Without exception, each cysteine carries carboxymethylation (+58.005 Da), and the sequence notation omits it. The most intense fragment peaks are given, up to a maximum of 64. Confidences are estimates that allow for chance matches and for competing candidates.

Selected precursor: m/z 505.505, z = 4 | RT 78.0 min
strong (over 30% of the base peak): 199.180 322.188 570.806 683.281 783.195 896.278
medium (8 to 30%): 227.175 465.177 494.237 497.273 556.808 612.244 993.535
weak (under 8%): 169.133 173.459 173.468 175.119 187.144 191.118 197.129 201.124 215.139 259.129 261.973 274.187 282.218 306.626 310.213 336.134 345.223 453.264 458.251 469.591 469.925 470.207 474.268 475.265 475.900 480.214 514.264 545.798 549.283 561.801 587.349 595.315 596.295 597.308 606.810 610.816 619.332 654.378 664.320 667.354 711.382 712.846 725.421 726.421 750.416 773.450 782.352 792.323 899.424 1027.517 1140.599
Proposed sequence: LKDVHETLGFPVAFECR
Conf.: very strong, 99%
Next best: none found
PTMs: only the fixed ones | Calculated mass: 2017.9931 Da | Intensity explained: 33% | Cleavages seen: 8 of 16 | Residues the ladder does not order: L1-G9
Explained peaks:
| m/z | ion |
|---|---|
| 175.119 | y(1) |
| 306.626 | y(4)^2+ |
| 336.134 | y(2) |
| 465.177 | y(3) |
| 469.925 | b(13)^3+ |
| 497.273 | b(9)^2+ |
| 561.801 | b(10)-18^2+ |
| 570.806 | b(10)^2+ |
| 610.816 | b(11)-17^2+ |
| 612.244 | y(4) |
| 619.332 | b(11)^2+ |
| 683.281 | y(5) |
| 782.352 | y(6) |
| 993.535 | b(9) |
| 1140.599 | b(10) |

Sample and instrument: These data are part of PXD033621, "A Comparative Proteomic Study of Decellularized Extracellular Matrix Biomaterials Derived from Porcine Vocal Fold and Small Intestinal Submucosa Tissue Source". Derived from Sus scrofa. Conditions of this sample: material: vocal fold; treatment: native (not decellularized). Proteins were proteolysed with trypsin. Instrument | Orbitrap Fusion.